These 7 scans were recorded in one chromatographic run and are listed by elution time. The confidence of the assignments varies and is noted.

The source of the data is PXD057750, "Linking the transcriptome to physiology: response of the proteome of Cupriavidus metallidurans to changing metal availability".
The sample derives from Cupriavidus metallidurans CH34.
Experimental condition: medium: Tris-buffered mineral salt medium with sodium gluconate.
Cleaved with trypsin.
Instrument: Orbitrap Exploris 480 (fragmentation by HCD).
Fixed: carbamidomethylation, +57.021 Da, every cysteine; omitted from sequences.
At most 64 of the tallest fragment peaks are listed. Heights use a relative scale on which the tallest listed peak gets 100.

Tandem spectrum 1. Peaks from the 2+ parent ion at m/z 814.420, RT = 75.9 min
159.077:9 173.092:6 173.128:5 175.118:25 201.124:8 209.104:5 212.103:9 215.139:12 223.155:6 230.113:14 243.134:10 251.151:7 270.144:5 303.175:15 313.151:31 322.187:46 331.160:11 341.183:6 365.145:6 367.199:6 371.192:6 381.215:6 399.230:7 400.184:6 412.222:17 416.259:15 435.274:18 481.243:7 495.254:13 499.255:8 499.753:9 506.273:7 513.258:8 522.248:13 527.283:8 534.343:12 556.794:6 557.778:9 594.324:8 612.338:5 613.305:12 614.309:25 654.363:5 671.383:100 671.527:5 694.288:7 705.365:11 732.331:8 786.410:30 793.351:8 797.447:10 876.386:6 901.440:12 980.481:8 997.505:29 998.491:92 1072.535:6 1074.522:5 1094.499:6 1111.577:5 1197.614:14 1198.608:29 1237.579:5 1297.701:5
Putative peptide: TGATVSLPN[Deamidated]DPTNLAR
Confidence: very high
Modifications: deamidation on N9; Molecular formula: C68H114N20O26; Backbone bonds with an ion: 10 of 15; Protein match: Lipoprotein (Rmet_4988, Q1LDC6); Species: Cupriavidus metallidurans
Explained peaks:
159.077 9 b2
173.092 6 internal AT
173.128 5 internal TV-CO
175.118 25 y1
201.124 8 internal TV
209.104 5 unassigned
212.103 9 b3-H2O
215.139 12 unassigned
223.155 6 unassigned
230.113 14 b3
243.134 10 unassigned
251.151 7 unassigned
270.144 5 unassigned
303.175 15 unassigned
313.151 31 b4-H2O
322.187 46 unassigned
331.160 11 b4
341.183 6 unassigned
365.145 6 unassigned
367.199 6 unassigned
371.192 6 unassigned
381.215 6 unassigned
399.230 7 unassigned
400.184 6 unassigned
412.222 17 b5-H2O
416.259 15 unassigned
435.274 18 unassigned
481.243 7 unassigned
495.254 13 unassigned
499.255 8 b6-H2O
499.753 9 y9 2+
506.273 7 unassigned
513.258 8 unassigned
522.248 13 unassigned
527.283 8 unassigned
534.343 12 unassigned
556.794 6 unassigned
557.778 9 unassigned
594.324 8 unassigned
612.338 5 b7-H2O
613.305 12 unassigned
614.309 25 unassigned
654.363 5 y6-NH3
671.383 100 y6
671.527 5 unassigned
694.288 7 unassigned
705.365 11 unassigned
732.331 8 unassigned
786.410 30 y7
793.351 8 unassigned
797.447 10 unassigned
876.386 6 unassigned
901.440 12 y8
980.481 8 y9-H2O
997.505 29 unassigned
998.491 92 y9
1072.535 6 unassigned
1074.522 5 unassigned
1094.499 6 unassigned
1111.577 5 y10
1197.614 14 unassigned
1198.608 29 y11
1237.579 5 unassigned
1297.701 5 unassigned

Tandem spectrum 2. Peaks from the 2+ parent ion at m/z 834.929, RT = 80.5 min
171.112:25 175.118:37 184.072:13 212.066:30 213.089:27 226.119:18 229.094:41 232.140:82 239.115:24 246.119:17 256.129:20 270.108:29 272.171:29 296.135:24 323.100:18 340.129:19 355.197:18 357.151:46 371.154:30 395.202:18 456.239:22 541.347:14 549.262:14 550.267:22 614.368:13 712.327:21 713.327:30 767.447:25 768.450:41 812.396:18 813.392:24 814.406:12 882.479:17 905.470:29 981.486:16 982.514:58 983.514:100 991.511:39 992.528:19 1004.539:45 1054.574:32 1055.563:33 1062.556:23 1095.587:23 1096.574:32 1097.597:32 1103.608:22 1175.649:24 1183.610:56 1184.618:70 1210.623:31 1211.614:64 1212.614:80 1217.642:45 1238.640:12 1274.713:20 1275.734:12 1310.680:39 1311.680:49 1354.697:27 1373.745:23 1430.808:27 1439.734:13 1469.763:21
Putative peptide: TPDGIEATN[Deamidated]PEGLVPR via the M+2 peak
Confidence: low
Other possibilities: TPDGIEATNPEGLVPR via the M+3 peak (very low)
Explained peaks, taking the likeliest candidate:
171.112 25 a2
175.118 37 y1
184.072 13 unassigned
212.066 30 unassigned
213.089 27 unassigned
226.119 18 unassigned
229.094 41 unassigned
232.140 82 unassigned
239.115 24 unassigned
246.119 17 unassigned
256.129 20 unassigned
270.108 29 unassigned
272.171 29 y2
296.135 24 unassigned
323.100 18 unassigned
340.129 19 unassigned
355.197 18 unassigned
357.151 46 unassigned
371.154 30 b4
395.202 18 unassigned
456.239 22 unassigned
541.347 14 y5
549.262 14 unassigned
550.267 22 unassigned
614.368 13 unassigned
712.327 21 unassigned
713.327 30 unassigned
767.447 25 y7
768.450 41 y7 isotope
812.396 18 unassigned
813.392 24 unassigned
814.406 12 unassigned
882.479 17 y8
905.470 29 unassigned
981.486 16 unassigned
982.514 58 unassigned
983.514 100 y9
991.511 39 unassigned
992.528 19 unassigned
1004.539 45 unassigned
1054.574 32 unassigned
1055.563 33 unassigned
1062.556 23 unassigned
1095.587 23 unassigned
1096.574 32 unassigned
1097.597 32 unassigned
1103.608 22 unassigned
1175.649 24 unassigned
1183.610 56 y11
1184.618 70 y11 isotope
1210.623 31 unassigned
1211.614 64 unassigned
1212.614 80 unassigned
1217.642 45 unassigned
1238.640 12 unassigned
1274.713 20 unassigned
1275.734 12 unassigned
1310.680 39 unassigned
1311.680 49 unassigned
1354.697 27 unassigned
1373.745 23 unassigned
1430.808 27 unassigned
1439.734 13 unassigned
1469.763 21 unassigned

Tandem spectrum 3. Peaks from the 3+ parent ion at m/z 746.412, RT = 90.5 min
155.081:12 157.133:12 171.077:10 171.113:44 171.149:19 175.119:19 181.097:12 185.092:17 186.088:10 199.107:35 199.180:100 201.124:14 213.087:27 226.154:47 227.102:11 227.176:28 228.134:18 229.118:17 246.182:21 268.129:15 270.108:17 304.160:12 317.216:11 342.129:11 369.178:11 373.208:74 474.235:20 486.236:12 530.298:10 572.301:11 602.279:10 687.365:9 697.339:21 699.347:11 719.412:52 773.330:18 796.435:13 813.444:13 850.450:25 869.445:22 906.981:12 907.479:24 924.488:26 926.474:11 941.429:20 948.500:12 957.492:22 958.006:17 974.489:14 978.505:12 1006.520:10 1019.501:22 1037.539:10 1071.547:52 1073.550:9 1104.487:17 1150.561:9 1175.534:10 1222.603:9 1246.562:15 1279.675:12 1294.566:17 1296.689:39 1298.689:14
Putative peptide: LLPTSTAGSLPKPSW[Oxidation]LAQPEK
Confidence: low
Explained peaks:
155.081 12 unassigned
157.133 12 unassigned
171.077 10 unassigned
171.113 44 unassigned
171.149 19 unassigned
175.119 19 unassigned
181.097 12 unassigned
185.092 17 unassigned
186.088 10 unassigned
199.107 35 unassigned
199.180 100 a2
201.124 14 unassigned
213.087 27 unassigned
226.154 47 unassigned
227.102 11 unassigned
227.176 28 b2
228.134 18 unassigned
229.118 17 unassigned
246.182 21 unassigned
268.129 15 unassigned
270.108 17 unassigned
304.160 12 unassigned
317.216 11 unassigned
342.129 11 unassigned
369.178 11 unassigned
373.208 74 y3
474.235 20 internal SW[Oxidation]LA
486.236 12 unassigned
530.298 10 unassigned
572.301 11 y5
602.279 10 unassigned
687.365 9 unassigned
697.339 21 unassigned
699.347 11 internal PSW[Oxidation]LAQ
719.412 52 unassigned
773.330 18 unassigned
796.435 13 unassigned
813.444 13 unassigned
850.450 25 unassigned
869.445 22 y7-H2O
906.981 12 y17 2+
907.479 24 y17 2+ isotope
924.488 26 b18-NH3 2+
926.474 11 unassigned
941.429 20 unassigned
948.500 12 y18-H2O 2+
957.492 22 y18 2+
958.006 17 unassigned
974.489 14 y8
978.505 12 unassigned
1006.520 10 unassigned
1019.501 22 unassigned
1037.539 10 b20-NH3 2+
1071.547 52 y9
1073.550 9 unassigned
1104.487 17 unassigned
1150.561 9 unassigned
1175.534 10 unassigned
1222.603 9 unassigned
1246.562 15 unassigned
1279.675 12 y11-NH3
1294.566 17 unassigned
1296.689 39 y11
1298.689 14 unassigned

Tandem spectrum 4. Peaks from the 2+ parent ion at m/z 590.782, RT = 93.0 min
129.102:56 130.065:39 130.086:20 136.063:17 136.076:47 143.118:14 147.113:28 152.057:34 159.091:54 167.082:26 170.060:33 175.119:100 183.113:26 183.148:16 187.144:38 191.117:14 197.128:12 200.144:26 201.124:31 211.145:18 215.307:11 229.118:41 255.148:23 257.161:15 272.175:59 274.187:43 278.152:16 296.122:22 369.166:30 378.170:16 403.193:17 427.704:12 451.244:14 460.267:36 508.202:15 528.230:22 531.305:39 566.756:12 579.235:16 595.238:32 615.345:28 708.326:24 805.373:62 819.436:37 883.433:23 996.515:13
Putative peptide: LDFPLSDDMK
Confidence: very high
Modifications: none; Molecular formula: C52H81N11O18S; Backbone bonds with an ion: 7 of 9; Protein match: Glutamate and aspartate transporter subunit periplasmic-binding component of ABC superfamily (gltI, Q1LRE1); Species: Cupriavidus metallidurans
Explained peaks:
129.102 56 y1-H2O
130.065 39 unassigned
130.086 20 y1-NH3
136.063 17 unassigned
136.076 47 unassigned
143.118 14 unassigned
147.113 28 y1
152.057 34 unassigned
159.091 54 unassigned
167.082 26 unassigned
170.060 33 unassigned
175.119 100 unassigned
183.113 26 unassigned
183.148 16 unassigned
187.144 38 unassigned
191.117 14 unassigned
197.128 12 unassigned
200.144 26 unassigned
201.124 31 a2
211.145 18 unassigned
215.307 11 unassigned
229.118 41 b2
255.148 23 unassigned
257.161 15 unassigned
272.175 59 unassigned
274.187 43 unassigned
278.152 16 y2
296.122 22 unassigned
369.166 30 unassigned
378.170 16 unassigned
403.193 17 y7 2+
427.704 12 unassigned
451.244 14 unassigned
460.267 36 unassigned
508.202 15 y4
528.230 22 internal PLSDD
531.305 39 unassigned
566.756 12 unassigned
579.235 16 unassigned
595.238 32 y5
615.345 28 unassigned
708.326 24 y6
805.373 62 y7
819.436 37 unassigned
883.433 23 unassigned
996.515 13 unassigned

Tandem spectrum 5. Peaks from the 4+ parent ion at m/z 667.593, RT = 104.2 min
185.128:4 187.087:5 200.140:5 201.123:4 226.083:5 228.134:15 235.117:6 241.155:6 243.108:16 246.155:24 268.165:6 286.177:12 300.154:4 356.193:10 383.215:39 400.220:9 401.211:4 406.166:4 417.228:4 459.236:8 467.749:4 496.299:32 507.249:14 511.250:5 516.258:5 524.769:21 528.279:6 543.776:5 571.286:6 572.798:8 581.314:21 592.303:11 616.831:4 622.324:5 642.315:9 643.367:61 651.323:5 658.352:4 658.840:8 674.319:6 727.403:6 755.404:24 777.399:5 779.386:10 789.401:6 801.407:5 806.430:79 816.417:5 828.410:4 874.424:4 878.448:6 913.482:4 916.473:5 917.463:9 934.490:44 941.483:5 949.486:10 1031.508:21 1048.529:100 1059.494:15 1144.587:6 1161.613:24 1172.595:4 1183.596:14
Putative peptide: ERGIDALWATGELAPHAVQAYGGGAR via the M+1 peak
Confidence: very high
Modifications: none; Molecular formula: C117H180N36O36; Backbone bonds with an ion: 13 of 25; Protein match: UDP-N-acetylmuramoyl-tripeptide--D-alanyl-D-alanine ligase (murF, Q1LIM2); Species: Cupriavidus metallidurans
Explained peaks:
185.128 4 unassigned
187.087 5 unassigned
200.140 5 unassigned
201.123 4 unassigned
226.083 5 unassigned
228.134 15 unassigned
235.117 6 unassigned
241.155 6 unassigned
243.108 16 internal GGGA
246.155 24 y2
268.165 6 unassigned
286.177 12 unassigned
300.154 4 internal IDA
356.193 10 unassigned
383.215 39 unassigned
400.220 9 unassigned
401.211 4 unassigned
406.166 4 unassigned
417.228 4 y5
459.236 8 unassigned
467.749 4 unassigned
496.299 32 unassigned
507.249 14 unassigned
511.250 5 unassigned
516.258 5 unassigned
524.769 21 unassigned
528.279 6 unassigned
543.776 5 y11 2+
571.286 6 b5
572.798 8 unassigned
581.314 21 unassigned
592.303 11 y12 2+
616.831 4 unassigned
622.324 5 unassigned
642.315 9 b6
643.367 61 unassigned
651.323 5 y7
658.352 4 unassigned
658.840 8 unassigned
674.319 6 unassigned
727.403 6 unassigned
755.404 24 b7
777.399 5 y16 2+
779.386 10 y8
789.401 6 unassigned
801.407 5 unassigned
806.430 79 unassigned
816.417 5 unassigned
828.410 4 unassigned
874.424 4 unassigned
878.448 6 y9
913.482 4 unassigned
916.473 5 unassigned
917.463 9 unassigned
934.490 44 unassigned
941.483 5 b8
949.486 10 y10
1031.508 21 unassigned
1048.529 100 y21 2+
1059.494 15 unassigned
1144.587 6 unassigned
1161.613 24 unassigned
1172.595 4 unassigned
1183.596 14 y12

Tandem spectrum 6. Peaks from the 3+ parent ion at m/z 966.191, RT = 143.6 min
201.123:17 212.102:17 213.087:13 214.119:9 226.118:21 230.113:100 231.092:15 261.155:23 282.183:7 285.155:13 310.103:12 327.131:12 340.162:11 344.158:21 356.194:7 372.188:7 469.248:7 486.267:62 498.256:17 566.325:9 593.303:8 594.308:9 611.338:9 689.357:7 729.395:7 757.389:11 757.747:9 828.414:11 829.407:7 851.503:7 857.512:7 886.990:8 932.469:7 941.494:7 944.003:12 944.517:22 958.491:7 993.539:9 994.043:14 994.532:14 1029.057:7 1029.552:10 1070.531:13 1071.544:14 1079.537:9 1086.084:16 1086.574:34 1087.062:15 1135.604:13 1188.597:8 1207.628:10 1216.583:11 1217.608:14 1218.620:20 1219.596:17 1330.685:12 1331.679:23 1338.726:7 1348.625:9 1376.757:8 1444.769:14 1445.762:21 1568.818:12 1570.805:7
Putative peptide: LSYDPIKDFKPIANVANVANVIAVNPN
Confidence: very high
Modifications: none; Molecular formula: C132H210N34O39; Backbone bonds with an ion: 13 of 26; Protein match: Extra-cytoplasmic Solute Receptor protein (bug, Q1LR19); Species: Cupriavidus metallidurans
Explained peaks:
201.123 17 b2
212.102 17 y2-H2O
213.087 13 y2-NH3
214.119 9 unassigned
226.118 21 unassigned
230.113 100 y2
231.092 15 unassigned
261.155 23 unassigned
282.183 7 internal PIA
285.155 13 internal ANV
310.103 12 unassigned
327.131 12 y3-NH3
340.162 11 unassigned
344.158 21 y3
356.194 7 internal ANVA
372.188 7 unassigned
469.248 7 unassigned
486.267 62 unassigned
498.256 17 unassigned
566.325 9 unassigned
593.303 8 unassigned
594.308 9 unassigned
611.338 9 unassigned
689.357 7 b6
729.395 7 unassigned
757.389 11 unassigned
757.747 9 unassigned
828.414 11 unassigned
829.407 7 unassigned
851.503 7 unassigned
857.512 7 unassigned
886.990 8 b16 2+
932.469 7 b8
941.494 7 unassigned
944.003 12 b17 2+
944.517 22 unassigned
958.491 7 unassigned
993.539 9 b18 2+
994.043 14 b18 2+ isotope
994.532 14 unassigned
1029.057 7 b19 2+
1029.552 10 b19 2+ isotope
1070.531 13 unassigned
1071.544 14 unassigned
1079.537 9 b9
1086.084 16 b20 2+
1086.574 34 unassigned
1087.062 15 unassigned
1135.604 13 b21 2+
1188.597 8 unassigned
1207.628 10 b10
1216.583 11 unassigned
1217.608 14 unassigned
1218.620 20 unassigned
1219.596 17 unassigned
1330.685 12 unassigned
1331.679 23 unassigned
1338.726 7 unassigned
1348.625 9 unassigned
1376.757 8 unassigned
1444.769 14 unassigned
1445.762 21 unassigned
1568.818 12 unassigned
1570.805 7 unassigned

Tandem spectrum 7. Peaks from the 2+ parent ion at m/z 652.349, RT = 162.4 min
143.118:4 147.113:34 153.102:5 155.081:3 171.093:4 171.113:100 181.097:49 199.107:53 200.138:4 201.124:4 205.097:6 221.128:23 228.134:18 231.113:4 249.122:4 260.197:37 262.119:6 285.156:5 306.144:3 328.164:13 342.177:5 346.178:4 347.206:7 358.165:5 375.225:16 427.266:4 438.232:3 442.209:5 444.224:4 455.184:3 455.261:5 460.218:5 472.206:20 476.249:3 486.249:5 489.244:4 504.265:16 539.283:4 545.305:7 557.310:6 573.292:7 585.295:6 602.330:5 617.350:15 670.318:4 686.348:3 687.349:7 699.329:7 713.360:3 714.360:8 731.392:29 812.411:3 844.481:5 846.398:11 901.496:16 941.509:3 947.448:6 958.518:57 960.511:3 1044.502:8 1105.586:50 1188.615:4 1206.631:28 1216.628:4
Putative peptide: PTFGGINLEDIK
Confidence: very high
Modifications: none; Molecular formula: C59H94N14O19; Backbone bonds with an ion: 11 of 11; Protein match: Fused malic enzyme oxidoreductase phosphotransacetylase (maeB1, Q1LIV8); Species: Cupriavidus metallidurans
Explained peaks:
143.118 4 unassigned
147.113 34 y1
153.102 5 unassigned
155.081 3 unassigned
171.093 4 unassigned
171.113 100 a2
181.097 49 b2-H2O
199.107 53 b2
200.138 4 internal IN-CO
201.124 4 unassigned
205.097 6 internal FG
221.128 23 internal TF-CO
228.134 18 internal IN
231.113 4 internal TF-H2O
249.122 4 internal TF
260.197 37 y2
262.119 6 internal FGG
285.156 5 internal GIN
306.144 3 internal TFG
328.164 13 b3-H2O
342.177 5 internal GGIN
346.178 4 b3
347.206 7 unassigned
358.165 5 unassigned
375.225 16 y3
427.266 4 unassigned
438.232 3 unassigned
442.209 5 b5-H2O
444.224 4 unassigned
455.184 3 unassigned
455.261 5 unassigned
460.218 5 b5
472.206 20 internal NLED
476.249 3 unassigned
486.249 5 unassigned
489.244 4 unassigned
504.265 16 y4
539.283 4 unassigned
545.305 7 unassigned
557.310 6 unassigned
573.292 7 unassigned
585.295 6 unassigned
602.330 5 unassigned
617.350 15 y5
670.318 4 b7-NH3
686.348 3 unassigned
687.349 7 b7
699.329 7 unassigned
713.360 3 unassigned
714.360 8 y6-NH3
731.392 29 y6
812.411 3 unassigned
844.481 5 y7
846.398 11 unassigned
901.496 16 y8
941.509 3 unassigned
947.448 6 unassigned
958.518 57 y9
960.511 3 unassigned
1044.502 8 b10
1105.586 50 y10
1188.615 4 y11-H2O
1206.631 28 y11
1216.628 4 unassigned